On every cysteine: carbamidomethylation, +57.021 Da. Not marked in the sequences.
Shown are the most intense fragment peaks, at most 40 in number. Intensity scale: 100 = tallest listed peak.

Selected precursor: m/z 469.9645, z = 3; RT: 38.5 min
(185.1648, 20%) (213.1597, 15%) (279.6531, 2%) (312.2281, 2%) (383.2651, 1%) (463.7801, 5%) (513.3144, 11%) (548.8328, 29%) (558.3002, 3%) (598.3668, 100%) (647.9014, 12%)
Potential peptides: {"IVVAVLRVPAGASR": 0.90}
Monoisotopic mass: 1406.8722 Da | Precursor mass error: -0.4 ppm | Cleavages seen: 6 of 13 | Stretches of unproven order: L6-V8, P9-R14
Matched peaks:
(185.1648, 20%)[a2] (213.1597, 15%)[b2] (279.6531, 2%)[y6^2] (312.2281, 2%)[b3] (383.2651, 1%)[b4] (463.7801, 5%)[y9^2] (513.3144, 11%)[y10^2] (548.8328, 29%)[y11^2] (558.3002, 3%)[y6] (598.3668, 100%)[y12^2] (647.9014, 12%)[y13^2]

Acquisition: The data were collected using HCD fragmentation. The sample consists of synthetic peptides.